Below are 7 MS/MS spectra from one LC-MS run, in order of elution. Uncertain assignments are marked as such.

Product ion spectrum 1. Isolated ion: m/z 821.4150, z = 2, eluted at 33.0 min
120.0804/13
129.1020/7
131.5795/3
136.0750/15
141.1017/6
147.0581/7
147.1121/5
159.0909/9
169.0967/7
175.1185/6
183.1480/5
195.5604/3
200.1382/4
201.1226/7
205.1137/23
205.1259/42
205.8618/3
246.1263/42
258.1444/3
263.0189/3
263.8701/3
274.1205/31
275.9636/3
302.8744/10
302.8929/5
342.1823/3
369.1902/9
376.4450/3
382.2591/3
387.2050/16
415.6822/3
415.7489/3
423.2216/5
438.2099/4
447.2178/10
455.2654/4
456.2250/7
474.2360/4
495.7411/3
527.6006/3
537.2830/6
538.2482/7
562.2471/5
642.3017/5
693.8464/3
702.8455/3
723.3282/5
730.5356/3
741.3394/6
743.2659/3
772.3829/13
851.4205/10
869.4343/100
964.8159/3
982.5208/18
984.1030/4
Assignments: 147.1121 -> y1 +K, 447.2178 -> y5, 562.2471 -> y6 +D, 772.3829 -> y8 +PL, 869.4343 -> y9 +P, 982.5208 -> y10 +L, 274.1205 -> b2 +C[+71.0371]V, 387.2050 -> b3 +L, 474.2360 -> b4 +S, 129.1020 -> y1-H2O, 200.1382 -> y2-H2O, 201.1226 -> y2-NH3, 258.1444 -> y3-NH3, 851.4205 -> y9-H2O, 369.1902 -> b3-H2O, 456.2250 -> b4-H2O, 642.3017 -> b5-H2O, 147.0581 -> a1, 246.1263 -> a2, 423.2216 -> int. PPLD, 538.2482 -> int. PPLDD, 159.0909 -> immonium W
Top hit: C[+71.0371]VLSWLPPLDDGGAK [70%]; alternatively none of these [30%]
Observed mass: 1640.815 Da

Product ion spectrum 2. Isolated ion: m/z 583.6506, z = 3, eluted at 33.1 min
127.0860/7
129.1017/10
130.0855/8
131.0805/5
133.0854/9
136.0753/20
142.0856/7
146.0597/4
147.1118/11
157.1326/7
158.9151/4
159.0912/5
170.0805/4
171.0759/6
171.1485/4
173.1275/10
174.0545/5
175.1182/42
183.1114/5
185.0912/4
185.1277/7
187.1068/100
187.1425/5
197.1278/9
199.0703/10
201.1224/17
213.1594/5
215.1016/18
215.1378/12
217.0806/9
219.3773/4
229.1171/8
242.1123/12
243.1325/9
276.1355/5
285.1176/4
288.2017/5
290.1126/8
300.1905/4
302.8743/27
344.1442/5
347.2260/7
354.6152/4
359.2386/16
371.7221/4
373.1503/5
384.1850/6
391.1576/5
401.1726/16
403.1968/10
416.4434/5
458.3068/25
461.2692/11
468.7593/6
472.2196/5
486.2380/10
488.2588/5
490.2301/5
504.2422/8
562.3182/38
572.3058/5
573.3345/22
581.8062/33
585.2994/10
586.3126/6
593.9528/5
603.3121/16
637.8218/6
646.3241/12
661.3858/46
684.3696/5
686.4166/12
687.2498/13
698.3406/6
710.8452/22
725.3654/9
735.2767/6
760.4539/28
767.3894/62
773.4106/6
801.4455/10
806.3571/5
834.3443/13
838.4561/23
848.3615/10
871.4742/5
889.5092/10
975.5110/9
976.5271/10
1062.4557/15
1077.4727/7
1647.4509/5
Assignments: 147.1118 -> y1 +K, 347.2260 -> y3 +SL, 461.2692 -> y4 +N, 562.3182 -> y5 +T, 661.3858 -> y6 +V, 760.4539 -> y7 +V, 976.5271 -> y9 +SE, 185.1277 -> b2 +LA, 403.1968 -> b3 +W[+31.9898], 504.2422 -> b4 +T, 603.3121 -> b5 +V, 773.4106 -> b7 +VA, 129.1017 -> y1-H2O, 130.0855 -> y1-NH3, 371.7221 -> y7-H2O²⁺, 486.2380 -> b4-H2O, 585.2994 -> b5-H2O, 684.3696 -> b6-H2O, 157.1326 -> a2, 300.1905 -> int. TVV, 373.1503 -> int. AW[+31.9898]T-H2O, 391.1576 -> int. AW[+31.9898]T, 490.2301 -> int. AW[+31.9898]TV, 159.0912 -> immonium W
Top hit: LAW[+31.9898]TVVASEVVTNSLK [90%]
Modifications: dioxidation on W3 | Monoisotopic mass: 1747.9356 Da | Mass error: -3.2 ppm | Species: Mus musculus | Observed mass: 1747.930 Da

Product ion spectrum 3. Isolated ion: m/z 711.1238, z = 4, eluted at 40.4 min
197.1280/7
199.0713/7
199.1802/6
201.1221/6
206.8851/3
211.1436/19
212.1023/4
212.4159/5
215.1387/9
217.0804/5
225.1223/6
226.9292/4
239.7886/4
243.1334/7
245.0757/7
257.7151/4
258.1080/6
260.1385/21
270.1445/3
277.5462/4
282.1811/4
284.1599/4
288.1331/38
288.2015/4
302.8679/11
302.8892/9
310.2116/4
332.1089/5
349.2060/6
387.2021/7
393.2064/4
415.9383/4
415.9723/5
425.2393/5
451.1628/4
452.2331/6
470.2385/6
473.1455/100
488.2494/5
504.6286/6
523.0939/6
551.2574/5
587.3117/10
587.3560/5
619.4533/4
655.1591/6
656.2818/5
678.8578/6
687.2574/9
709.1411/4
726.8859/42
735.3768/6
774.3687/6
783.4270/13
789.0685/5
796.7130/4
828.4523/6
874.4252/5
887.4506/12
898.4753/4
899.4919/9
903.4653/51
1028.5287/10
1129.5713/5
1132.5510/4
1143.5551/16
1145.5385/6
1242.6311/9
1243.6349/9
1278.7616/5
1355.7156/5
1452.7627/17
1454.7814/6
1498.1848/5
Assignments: 349.2060 -> y3 +TTK, 587.3117 -> y5 +HT, 828.4523 -> y7 +LQ, 899.4919 -> y8 +A, 1028.5287 -> y9 +E, 1143.5551 -> y10 +D, 1242.6311 -> y11 +V, 1355.7156 -> y12 +L, 1452.7627 -> y13 +P, 726.8859 -> y13²⁺, 783.4270 -> y14²⁺ +L, 288.1331 -> b2 +TW, 387.2021 -> b3 +V, 488.2494 -> b4 +T, 470.2385 -> b4-H2O, 260.1385 -> a2, 310.2116 -> int. PLV, 332.1089 -> int. SDE, 425.2393 -> int. PLVD, 1243.6349 -> y11 M+1
Top hit: TWVTLSDEQTILPLVDEALQHTTTK at M+2 [98%]
Modifications: none | Monoisotopic mass: 2838.4651 Da | Species: Mus musculus | Observed mass: 2840.466 Da (M+2 peak)

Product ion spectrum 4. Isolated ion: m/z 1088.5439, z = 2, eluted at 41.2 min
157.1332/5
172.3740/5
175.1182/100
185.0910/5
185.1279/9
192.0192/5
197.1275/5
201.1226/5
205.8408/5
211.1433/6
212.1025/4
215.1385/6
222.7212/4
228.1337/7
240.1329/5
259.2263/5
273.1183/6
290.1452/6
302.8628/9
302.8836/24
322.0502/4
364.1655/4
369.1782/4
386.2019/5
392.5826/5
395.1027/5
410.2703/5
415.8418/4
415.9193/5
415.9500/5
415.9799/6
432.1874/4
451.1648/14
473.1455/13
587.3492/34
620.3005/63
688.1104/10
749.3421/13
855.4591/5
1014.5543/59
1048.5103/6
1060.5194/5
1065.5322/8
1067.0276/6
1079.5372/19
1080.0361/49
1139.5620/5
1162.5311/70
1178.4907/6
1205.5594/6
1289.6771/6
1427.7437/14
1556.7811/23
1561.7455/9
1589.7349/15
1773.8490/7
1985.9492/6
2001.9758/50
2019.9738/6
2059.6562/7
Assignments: 175.1182 -> y1 +R, 290.1452 -> y2 +D, 587.3492 -> y5 +ALL, 1014.5543 -> y10, 1427.7437 -> y14, 1556.7811 -> y15 +E, 185.1279 -> b2 +AL, 620.3005 -> b6, 749.3421 -> b7 +E, 1162.5311 -> b11, 1589.7349 -> b16, 1773.8490 -> b18 +AL, 2001.9758 -> b20 +LD, 273.1183 -> y2-NH3, 386.2019 -> y3-NH3, 157.1332 -> a2, 1561.7455 -> a16, 1079.5372 -> precursor-H2O²⁺, 1080.0361 -> precursor-NH3²⁺, 228.1337 -> int. IN
Top hit: ALINADELANDVAGAEALLDR and a sodium ion in place of a proton (+21.982 Da), position not fixed by the fragments [40%]; alternatively none of these [60%]
Observed mass: 2175.073 Da

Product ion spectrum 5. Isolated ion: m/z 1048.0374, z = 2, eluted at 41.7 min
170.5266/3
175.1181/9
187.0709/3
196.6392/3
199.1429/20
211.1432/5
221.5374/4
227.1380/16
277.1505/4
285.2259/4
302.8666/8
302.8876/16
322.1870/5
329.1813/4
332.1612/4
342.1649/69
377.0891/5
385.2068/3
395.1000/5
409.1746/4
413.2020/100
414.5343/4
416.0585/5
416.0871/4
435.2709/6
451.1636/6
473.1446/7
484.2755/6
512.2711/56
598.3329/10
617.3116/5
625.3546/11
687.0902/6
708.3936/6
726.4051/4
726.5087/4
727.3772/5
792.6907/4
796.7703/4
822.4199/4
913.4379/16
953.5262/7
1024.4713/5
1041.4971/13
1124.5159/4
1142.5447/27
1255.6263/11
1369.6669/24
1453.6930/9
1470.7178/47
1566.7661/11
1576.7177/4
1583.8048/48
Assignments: 175.1181 -> y1 +R, 322.1870 -> y2 +F, 435.2709 -> y3 +L, 598.3329 -> y4 +Y, 727.3772 -> y5 +E, 913.4379 -> y7 +GE, 1041.4971 -> y8 +Q, 1142.5447 -> y9 +T, 1255.6263 -> y10 +L, 1369.6669 -> y11 +N, 1470.7178 -> y12 +T, 1583.8048 -> y13 +I, 227.1380 -> b2 +[+26.0157]-SL, 342.1649 -> b3 +D, 413.2020 -> b4 +A, 512.2711 -> b5 +V, 625.3546 -> b6 +I, 726.4051 -> b7 +T, 953.5262 -> b9 +NL, 1024.4713 -> y8-NH3, 1453.6930 -> y12-NH3, 1566.7661 -> y13-NH3, 708.3936 -> b7-H2O, 199.1429 -> a2, 385.2068 -> a4, 484.2755 -> a5, 187.0709 -> int. DA, 329.1813 -> int. ITN
Top hit: [+26.0157]-SLDAVITNLTQGEEYLFR [90%]
Modifications: an acetaldehyde adduct on the N-terminus | Monoisotopic mass: 2094.0633 Da | Mass error: -1.5 ppm | Observed mass: 2094.060 Da

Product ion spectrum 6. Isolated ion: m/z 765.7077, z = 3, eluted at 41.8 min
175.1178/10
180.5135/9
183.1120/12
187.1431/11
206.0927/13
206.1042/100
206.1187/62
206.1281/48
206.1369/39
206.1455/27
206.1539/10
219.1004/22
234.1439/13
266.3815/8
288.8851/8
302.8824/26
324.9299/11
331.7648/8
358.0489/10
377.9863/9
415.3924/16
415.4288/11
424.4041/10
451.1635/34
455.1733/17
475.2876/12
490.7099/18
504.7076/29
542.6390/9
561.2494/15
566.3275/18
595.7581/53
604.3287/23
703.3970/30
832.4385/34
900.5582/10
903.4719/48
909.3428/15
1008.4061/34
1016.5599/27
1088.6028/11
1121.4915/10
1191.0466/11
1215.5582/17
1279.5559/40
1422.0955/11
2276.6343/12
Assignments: 234.1439 -> y2 +SK, 475.2876 -> y4 +QL, 604.3287 -> y5 +E, 703.3970 -> y6 +V, 832.4385 -> y7 +E, 903.4719 -> y8 +A, 1016.5599 -> y9 +L, 909.3428 -> b7, 455.1733 -> b7²⁺, 1008.4061 -> b8 +V, 504.7076 -> b8²⁺, 1121.4915 -> b9 +L, 561.2494 -> b9²⁺, 1279.5559 -> b11 +SA, 595.7581 -> b10-H2O²⁺, 1215.5582 -> b11-CH4SO
Top hit: [+42.0106]-AM[+15.9949]DFDRDVLSALAEVEQLSK [75%]; alternatively none of these [25%]
Observed mass: 2294.101 Da

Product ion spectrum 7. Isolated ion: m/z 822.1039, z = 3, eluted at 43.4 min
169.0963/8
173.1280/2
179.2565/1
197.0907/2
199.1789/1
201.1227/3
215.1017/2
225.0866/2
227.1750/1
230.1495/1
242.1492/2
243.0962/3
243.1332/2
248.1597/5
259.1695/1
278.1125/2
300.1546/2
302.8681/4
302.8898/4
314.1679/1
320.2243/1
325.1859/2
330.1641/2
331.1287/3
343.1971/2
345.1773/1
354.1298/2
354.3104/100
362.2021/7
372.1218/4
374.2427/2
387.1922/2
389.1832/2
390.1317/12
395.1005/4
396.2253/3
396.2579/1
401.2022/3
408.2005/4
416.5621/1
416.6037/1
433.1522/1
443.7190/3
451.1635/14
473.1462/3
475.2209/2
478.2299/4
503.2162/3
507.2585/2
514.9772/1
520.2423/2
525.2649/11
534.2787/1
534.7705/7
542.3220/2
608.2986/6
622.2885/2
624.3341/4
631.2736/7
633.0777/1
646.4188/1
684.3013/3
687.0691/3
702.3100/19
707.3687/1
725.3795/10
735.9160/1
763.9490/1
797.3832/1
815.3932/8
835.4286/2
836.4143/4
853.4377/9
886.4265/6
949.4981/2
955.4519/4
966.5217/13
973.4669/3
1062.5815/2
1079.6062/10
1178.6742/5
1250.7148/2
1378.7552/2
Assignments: 248.1597 -> y2 +TK, 362.2021 -> y3 +N, 525.2649 -> y4 +Y, 624.3341 -> y5 +V, 725.3795 -> y6 +T, 853.4377 -> y7 +Q, 966.5217 -> y8 +L, 1079.6062 -> y9 +L, 1178.6742 -> y10 +V, 1378.7552 -> y12 +EA, 243.0962 -> b2 +[+42.0106]-AE, 390.1317 -> b3 +M[+15.9949], 503.2162 -> b4 +L, 631.2736 -> b5 +Q, 702.3100 -> b6 +A, 815.3932 -> b7 +L, 886.4265 -> b8 +A, 973.4669 -> b9 +S, 230.1495 -> y2-H2O, 345.1773 -> y3-NH3, 507.2585 -> y4-H2O, 707.3687 -> y6-H2O, 835.4286 -> y7-H2O, 836.4143 -> y7-NH3, 949.4981 -> y8-NH3, 1062.5815 -> y9-NH3, 225.0866 -> b2-H2O, 372.1218 -> b3-H2O, 684.3013 -> b6-H2O, 797.3832 -> b7-H2O, 955.4519 -> b9-H2O, 215.1017 -> a2, 475.2209 -> a4, 173.1280 -> int. SL-CO, 199.1789 -> int. LL-CO, 201.1227 -> int. SL, 227.1750 -> int. LL, 242.1492 -> int. LQ, 243.1332 -> int. LE, 278.1125 -> int. YN, 300.1546 -> int. EAV, 314.1679 -> int. LEA, 325.1859 -> int. LQT-H2O, 330.1641 -> int. SLE, 343.1971 -> int. LQT, 389.1832 -> int. M[+15.9949]LQ, 401.2022 -> int. ASLE, 478.2299 -> int. TVYN
Top hit: [+42.0106]-AEM[+15.9949]LQALASLEAVLLQTVYNTK [85%]; alternatively none of these [15%]
Modifications: acetylation on the N-terminus and oxidation on M3 | Monoisotopic mass: 2463.2931 Da | Mass error: -1.3 ppm | Species: Mus musculus | Observed mass: 2463.290 Da

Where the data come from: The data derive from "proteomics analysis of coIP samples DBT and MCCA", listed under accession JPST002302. Sample: Mus musculus. Co-immunoprecipitation proteomics from mouse hearts to examine interaction partners of BCKDH complex component DBT and of MCCA in wild type versus mitolnc-deficient mice. Specific antibody pull-downs are compared with IgG control pull-downs, with three biological replicates per group, each analysed as several runs. The sample: genotype: wild type; treatment: anti-MCCA antibody pull-down. Protease: trypsin. The instrument was Q Exactive, and the fragmentation method was HCD.